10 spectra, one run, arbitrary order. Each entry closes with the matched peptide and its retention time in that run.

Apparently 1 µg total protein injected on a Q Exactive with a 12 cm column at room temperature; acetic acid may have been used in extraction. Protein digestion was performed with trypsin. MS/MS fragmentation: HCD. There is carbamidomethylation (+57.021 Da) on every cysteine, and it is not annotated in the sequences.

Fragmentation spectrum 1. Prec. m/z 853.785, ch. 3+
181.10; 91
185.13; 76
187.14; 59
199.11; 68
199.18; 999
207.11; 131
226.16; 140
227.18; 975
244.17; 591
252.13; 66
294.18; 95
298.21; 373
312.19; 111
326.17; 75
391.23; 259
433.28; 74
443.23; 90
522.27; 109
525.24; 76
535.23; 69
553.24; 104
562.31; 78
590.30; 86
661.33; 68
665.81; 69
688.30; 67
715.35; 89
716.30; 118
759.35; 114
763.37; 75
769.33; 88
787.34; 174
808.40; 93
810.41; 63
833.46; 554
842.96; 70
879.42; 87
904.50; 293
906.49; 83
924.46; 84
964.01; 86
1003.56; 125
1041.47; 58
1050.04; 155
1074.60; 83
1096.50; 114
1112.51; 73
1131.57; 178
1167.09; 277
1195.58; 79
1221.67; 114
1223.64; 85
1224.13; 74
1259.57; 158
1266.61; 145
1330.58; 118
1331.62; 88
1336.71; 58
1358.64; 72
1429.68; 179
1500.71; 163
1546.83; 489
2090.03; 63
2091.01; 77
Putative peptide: ILAYGDAATHPLDFAVAPTLMFPK
Reliability: 0.99
Annotated peaks: {"y2": 244.17, "y3": 391.23, "y4": 522.27, "y7": 833.46, "y8": 904.50, "y9": 1003.56, "y10": 1074.60, "y11": 1221.67, "y12": 1336.71, "y14": 1546.83, "y18^2": 964.01, "y20^2": 1050.04, "y21^2": 1131.57, "y22^2": 1167.09, "b2": 227.18, "b3": 298.21, "b12": 1223.64, "y2-H2O": 226.16, "a2": 199.18, "int. PT-H2O": 181.10, "int. LA": 185.13, "int. PT": 199.11, "int. PTL-H2O": 294.18, "int. PTL": 312.19, "int. PLD": 326.17, "int. PTLM": 443.23, "int. PTLMF": 590.30}
Eluted at 77.1 min

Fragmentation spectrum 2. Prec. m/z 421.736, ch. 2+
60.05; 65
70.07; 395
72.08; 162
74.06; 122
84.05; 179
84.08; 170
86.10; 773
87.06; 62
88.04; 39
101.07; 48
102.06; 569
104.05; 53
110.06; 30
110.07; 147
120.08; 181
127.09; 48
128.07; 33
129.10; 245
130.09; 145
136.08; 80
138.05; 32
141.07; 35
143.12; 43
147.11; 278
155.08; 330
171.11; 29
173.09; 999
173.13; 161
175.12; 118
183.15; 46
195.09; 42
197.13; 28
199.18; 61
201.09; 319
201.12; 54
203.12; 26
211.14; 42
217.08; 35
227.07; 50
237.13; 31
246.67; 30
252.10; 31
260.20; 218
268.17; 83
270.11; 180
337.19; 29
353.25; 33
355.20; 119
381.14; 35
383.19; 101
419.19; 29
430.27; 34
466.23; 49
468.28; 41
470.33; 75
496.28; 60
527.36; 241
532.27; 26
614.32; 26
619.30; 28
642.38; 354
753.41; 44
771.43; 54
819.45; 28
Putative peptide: AEDGPLLK
Reliability: 0.99
Annotated peaks: {"y1": 147.11, "y2": 260.20, "y4": 470.33, "y5": 527.36, "y6": 642.38, "y7": 771.43, "b2": 201.09, "y1-H2O": 129.10, "y1-NH3": 130.09, "y7-H2O": 753.41, "a2": 173.09, "int. GP-CO": 127.09, "int. GP": 155.08, "int. PL-CO": 183.15, "int. PL": 211.14, "int. GPL": 268.17, "int. DGP": 270.11, "int. DGPL": 383.19, "immonium P": 70.07, "immonium E-H2O": 84.05, "immonium K-NH3": 84.08, "immonium L/I": 86.10, "immonium D": 88.04, "immonium E": 102.06}
Eluted at 19.0 min

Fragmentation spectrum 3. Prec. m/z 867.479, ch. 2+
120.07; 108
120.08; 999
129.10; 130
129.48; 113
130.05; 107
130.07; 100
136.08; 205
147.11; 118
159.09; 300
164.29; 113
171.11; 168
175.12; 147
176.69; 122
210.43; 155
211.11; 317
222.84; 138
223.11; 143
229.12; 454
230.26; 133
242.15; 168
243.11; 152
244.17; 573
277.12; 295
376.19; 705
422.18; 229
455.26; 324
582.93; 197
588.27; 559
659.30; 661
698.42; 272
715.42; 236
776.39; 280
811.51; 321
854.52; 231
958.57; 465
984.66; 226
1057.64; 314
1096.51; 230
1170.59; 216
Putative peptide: [Acetyl]-SVFETAVFIVQNLPK
Reliability: 0.99
Annotated peaks: {"y1": 147.11, "y2": 244.17, "y6": 698.42, "y7": 811.51, "y8": 958.57, "y9": 1057.64, "b1": 130.05, "b2": 229.12, "b3": 376.19, "b7": 776.39, "y1-H2O": 129.10, "b2-H2O": 211.11, "b5-H2O": 588.27, "b6-H2O": 659.30, "int. AV": 171.11, "int. QN": 243.11, "int. FE": 277.12, "int. IVQN": 455.26, "immonium F": 120.08}
Eluted at 104.7 min

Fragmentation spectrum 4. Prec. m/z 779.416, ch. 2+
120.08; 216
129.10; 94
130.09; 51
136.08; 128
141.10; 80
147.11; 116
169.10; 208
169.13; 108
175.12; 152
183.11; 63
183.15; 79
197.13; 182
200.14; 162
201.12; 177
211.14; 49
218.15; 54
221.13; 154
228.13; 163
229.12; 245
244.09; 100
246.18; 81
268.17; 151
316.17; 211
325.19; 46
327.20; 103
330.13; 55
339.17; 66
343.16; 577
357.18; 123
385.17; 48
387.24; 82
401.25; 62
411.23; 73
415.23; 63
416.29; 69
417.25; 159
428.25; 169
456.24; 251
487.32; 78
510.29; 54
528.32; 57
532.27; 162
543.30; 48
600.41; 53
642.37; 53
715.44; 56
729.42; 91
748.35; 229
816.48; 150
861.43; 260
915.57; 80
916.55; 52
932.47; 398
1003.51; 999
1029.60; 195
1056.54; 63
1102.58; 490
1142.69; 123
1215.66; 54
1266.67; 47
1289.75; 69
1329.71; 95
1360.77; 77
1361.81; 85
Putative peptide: VENLVAAITDDLER
Reliability: 0.90
Annotated peaks: {"y1": 175.12, "y3": 417.25, "y4": 532.27, "y6": 748.35, "y7": 861.43, "y8": 932.47, "y9": 1003.51, "y10": 1102.58, "y11": 1215.66, "y12": 1329.71, "b2": 229.12, "b3": 343.16, "b4": 456.24, "a2": 201.12, "a4": 428.25, "int. NL-CO": 200.14, "int. NL": 228.13, "int. EN": 244.09, "int. NLV": 327.20, "int. ENL-H2O": 339.17, "int. ENL": 357.18}
Likely co-fragmented peptide: VPAFLNVTDIAGLVK, charge 2, m/z 778.96; its peaks: y1 147.11, b2 197.13, y2 246.18, b3 268.17, b4 415.23, y4 416.29, y5 487.32, b5 528.32, y6 600.41, b6 642.37, y7 715.44, y8 816.48, y10 1029.60, y11 1142.69, y12 1289.75
Eluted at 78.0 min

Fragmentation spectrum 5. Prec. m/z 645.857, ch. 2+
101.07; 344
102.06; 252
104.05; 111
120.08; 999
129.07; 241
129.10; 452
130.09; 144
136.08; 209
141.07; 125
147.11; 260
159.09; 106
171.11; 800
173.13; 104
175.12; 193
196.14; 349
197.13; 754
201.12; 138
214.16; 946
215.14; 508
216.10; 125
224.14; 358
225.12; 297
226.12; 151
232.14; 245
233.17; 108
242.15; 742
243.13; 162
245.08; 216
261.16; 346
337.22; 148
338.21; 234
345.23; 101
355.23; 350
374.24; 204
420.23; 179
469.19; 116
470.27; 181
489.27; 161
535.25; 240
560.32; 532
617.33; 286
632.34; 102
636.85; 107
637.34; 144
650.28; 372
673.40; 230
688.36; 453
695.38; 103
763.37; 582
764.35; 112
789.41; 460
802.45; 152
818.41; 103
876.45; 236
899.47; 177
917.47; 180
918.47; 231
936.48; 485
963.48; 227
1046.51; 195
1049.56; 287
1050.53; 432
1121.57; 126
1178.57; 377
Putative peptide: QLLFTAGADLNK
Reliability: 0.99
Annotated peaks: {"y1": 147.11, "y2": 261.16, "y3": 374.24, "y4": 489.27, "y6": 617.33, "y7": 688.36, "y8": 789.41, "y9": 936.48, "y10": 1049.56, "b2": 242.15, "b3": 355.23, "b8": 802.45, "b9": 917.47, "y1-H2O": 129.10, "y1-NH3": 130.09, "y9-H2O": 918.47, "b2-H2O": 224.14, "b2-NH3": 225.12, "b3-H2O": 337.22, "b3-NH3": 338.21, "b9-H2O": 899.47, "a1": 101.07, "a2": 214.16, "p-H2O^2": 636.85, "p-NH3^2": 637.34, "int. AG": 129.07, "immonium F": 120.08}
Eluted at 47.4 min

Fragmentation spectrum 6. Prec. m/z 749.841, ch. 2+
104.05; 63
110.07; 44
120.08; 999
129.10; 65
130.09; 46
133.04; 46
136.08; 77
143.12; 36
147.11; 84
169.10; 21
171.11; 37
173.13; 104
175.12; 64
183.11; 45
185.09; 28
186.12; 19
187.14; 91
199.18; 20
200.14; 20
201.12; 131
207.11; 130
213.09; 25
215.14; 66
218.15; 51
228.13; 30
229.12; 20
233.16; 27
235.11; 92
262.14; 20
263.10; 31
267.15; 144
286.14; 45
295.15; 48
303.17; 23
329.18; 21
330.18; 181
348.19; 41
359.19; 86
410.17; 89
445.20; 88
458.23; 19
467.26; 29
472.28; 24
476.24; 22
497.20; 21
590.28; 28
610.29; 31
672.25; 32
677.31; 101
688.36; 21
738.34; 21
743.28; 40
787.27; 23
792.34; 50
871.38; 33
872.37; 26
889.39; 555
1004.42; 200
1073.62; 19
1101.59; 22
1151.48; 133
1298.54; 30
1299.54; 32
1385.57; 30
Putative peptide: LSFFDPDSNEEAK
Reliability: 0.99
Annotated peaks: {"y1": 147.11, "y2": 218.15, "y4": 476.24, "y5": 590.28, "y6": 677.31, "y7": 792.34, "y8": 889.39, "y8^2": 445.20, "y9": 1004.42, "y10": 1151.48, "y11": 1298.54, "y12": 1385.57, "b2": 201.12, "b3": 348.19, "b5": 610.29, "y1-H2O": 129.10, "y1-NH3": 130.09, "y2-H2O": 200.14, "y3-H2O": 329.18, "y4-H2O": 458.23, "y8-H2O": 871.38, "y8-NH3": 872.37, "b2-H2O": 183.11, "b3-H2O": 330.18, "a2": 173.13, "int. DP-CO": 185.09, "int. SF-CO": 207.11, "int. DP": 213.09, "int. SF": 235.11, "int. FD": 263.10, "int. FF-CO": 267.15, "int. FF": 295.15, "int. FFD": 410.17, "int. PDSNEE": 672.25, "immonium F": 120.08, "y11 iso1": 1299.54}
Eluted at 48.6 min

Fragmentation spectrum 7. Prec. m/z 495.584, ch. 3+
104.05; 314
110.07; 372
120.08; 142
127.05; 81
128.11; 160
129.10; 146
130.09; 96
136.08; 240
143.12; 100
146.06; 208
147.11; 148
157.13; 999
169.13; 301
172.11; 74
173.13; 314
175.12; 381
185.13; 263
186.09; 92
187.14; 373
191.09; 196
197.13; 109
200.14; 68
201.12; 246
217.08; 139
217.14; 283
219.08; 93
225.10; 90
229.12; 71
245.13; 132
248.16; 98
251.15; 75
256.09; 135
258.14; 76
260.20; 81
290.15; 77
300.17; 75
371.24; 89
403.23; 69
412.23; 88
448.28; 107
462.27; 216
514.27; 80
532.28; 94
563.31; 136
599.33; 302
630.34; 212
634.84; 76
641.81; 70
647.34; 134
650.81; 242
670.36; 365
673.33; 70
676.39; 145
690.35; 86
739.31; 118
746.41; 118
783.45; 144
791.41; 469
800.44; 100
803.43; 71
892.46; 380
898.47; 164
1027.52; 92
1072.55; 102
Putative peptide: AIGSEEDLAHSSIR
Reliability: 0.98
Annotated peaks: {"y1": 175.12, "y4": 462.27, "y5": 599.33, "y5^2": 300.17, "y6": 670.36, "y7": 783.45, "y8": 898.47, "y9": 1027.52, "y9^2": 514.27, "y12^2": 650.81, "b2": 185.13, "y12-H2O^2": 641.81, "a2": 157.13, "int. IGS": 258.14, "immonium H": 110.07}
Likely co-fragmented peptide: VTDIDSLTK, charge 2, m/z 496.27; its peaks: y1 147.11, b2 201.12, y2 248.16, y4 448.28, y5 563.31, y6 676.39, y7 791.41, y8 892.46
Eluted at 27.3 min

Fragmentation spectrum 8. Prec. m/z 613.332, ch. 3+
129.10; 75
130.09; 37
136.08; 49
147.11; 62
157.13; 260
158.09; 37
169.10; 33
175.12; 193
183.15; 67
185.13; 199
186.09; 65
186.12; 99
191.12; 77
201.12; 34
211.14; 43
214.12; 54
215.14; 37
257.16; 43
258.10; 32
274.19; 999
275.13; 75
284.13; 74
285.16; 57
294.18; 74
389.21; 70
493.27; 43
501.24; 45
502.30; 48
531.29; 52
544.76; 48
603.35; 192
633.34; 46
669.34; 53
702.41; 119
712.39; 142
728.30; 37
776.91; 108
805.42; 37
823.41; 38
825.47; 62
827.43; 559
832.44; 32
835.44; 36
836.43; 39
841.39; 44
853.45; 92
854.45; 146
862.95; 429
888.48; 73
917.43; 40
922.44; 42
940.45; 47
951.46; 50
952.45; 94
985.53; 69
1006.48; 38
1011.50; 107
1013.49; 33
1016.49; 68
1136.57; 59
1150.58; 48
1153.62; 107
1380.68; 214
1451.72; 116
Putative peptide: IATENRPAPGEVTIDVR
Reliability: 0.99
Annotated peaks: {"y1": 175.12, "y2": 274.19, "y3": 389.21, "y4": 502.30, "y5": 603.35, "y6": 702.41, "y8": 888.48, "y9": 985.53, "y9^2": 493.27, "y11": 1153.62, "y13^2": 712.39, "y14^2": 776.91, "y15^2": 827.43, "y16^2": 862.95, "b2": 185.13, "b8": 853.45, "b11": 1136.57, "b16^2": 832.44, "y1-NH3": 158.09, "y2-NH3": 257.16, "b8-H2O": 835.44, "b8-NH3": 836.43, "a2": 157.13, "int. PA": 169.10, "int. VT": 201.12, "int. TI": 215.14, "int. PGE": 284.13, "int. TENR": 501.24}
Eluted at 31.8 min

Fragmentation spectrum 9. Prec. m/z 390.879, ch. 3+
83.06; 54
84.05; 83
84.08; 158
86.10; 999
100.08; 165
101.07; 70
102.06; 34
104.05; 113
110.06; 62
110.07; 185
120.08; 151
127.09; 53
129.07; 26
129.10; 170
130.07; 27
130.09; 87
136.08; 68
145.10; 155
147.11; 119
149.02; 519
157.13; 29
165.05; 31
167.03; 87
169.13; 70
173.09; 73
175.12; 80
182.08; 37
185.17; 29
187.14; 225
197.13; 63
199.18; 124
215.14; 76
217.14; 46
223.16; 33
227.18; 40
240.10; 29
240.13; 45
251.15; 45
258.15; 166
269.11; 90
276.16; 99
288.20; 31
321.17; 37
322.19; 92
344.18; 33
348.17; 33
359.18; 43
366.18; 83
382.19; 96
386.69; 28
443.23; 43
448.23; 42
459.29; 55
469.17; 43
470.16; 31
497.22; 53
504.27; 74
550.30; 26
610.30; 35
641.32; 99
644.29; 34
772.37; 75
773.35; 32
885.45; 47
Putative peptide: ATLLMHLDEK
Reliability: 0.99
Annotated peaks: {"y1": 147.11, "y2": 276.16, "y4": 504.27, "y5": 641.32, "y5^2": 321.17, "y6": 772.37, "y6^2": 386.69, "y7": 885.45, "y7^2": 443.23, "y9^2": 550.30, "b2": 173.09, "y1-H2O": 129.10, "y1-NH3": 130.09, "y2-H2O": 258.15, "y2-NH3^2": 130.07, "a2": 145.10, "int. TL-CO": 187.14, "int. TL-H2O": 197.13, "int. LL-CO": 199.18, "int. TL": 215.14, "int. HL-CO": 223.16, "int. LL": 227.18, "int. HL": 251.15, "int. MH": 269.11, "int. HLD": 366.18, "int. LMH": 382.19, "int. MHLD": 497.22, "immonium E-H2O": 84.05, "immonium K-NH3": 84.08, "immonium L/I": 86.10, "immonium E": 102.06, "immonium M": 104.05, "immonium H": 110.07}
Eluted at 34.8 min

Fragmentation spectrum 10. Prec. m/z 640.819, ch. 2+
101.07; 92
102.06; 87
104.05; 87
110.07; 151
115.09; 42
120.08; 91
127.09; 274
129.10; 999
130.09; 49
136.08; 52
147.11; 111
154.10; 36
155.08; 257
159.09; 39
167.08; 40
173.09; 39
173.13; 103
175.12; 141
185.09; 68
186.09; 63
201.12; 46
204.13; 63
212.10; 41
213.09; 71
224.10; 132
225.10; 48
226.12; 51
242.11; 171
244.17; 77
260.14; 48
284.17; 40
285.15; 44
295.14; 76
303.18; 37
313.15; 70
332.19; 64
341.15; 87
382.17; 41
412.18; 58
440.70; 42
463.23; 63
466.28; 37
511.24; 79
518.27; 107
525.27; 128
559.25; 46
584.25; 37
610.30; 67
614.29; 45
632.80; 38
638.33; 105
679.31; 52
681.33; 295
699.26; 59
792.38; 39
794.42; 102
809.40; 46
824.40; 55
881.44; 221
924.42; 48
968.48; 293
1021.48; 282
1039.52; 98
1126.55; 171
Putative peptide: GPSASSLYSQGAR
Reliability: 0.99
Annotated peaks: {"y1": 175.12, "y3": 303.18, "y5": 518.27, "y6": 681.33, "y7": 794.42, "y8": 881.44, "y9": 968.48, "y10": 1039.52, "y11": 1126.55, "b2": 155.08, "b3": 242.11, "b4": 313.15, "b3-H2O": 224.10, "b4-H2O": 295.14, "b5-H2O": 382.17, "a2": 127.09, "a4": 285.15, "immonium Q": 101.07, "immonium Y": 136.08}
Eluted at 22.8 min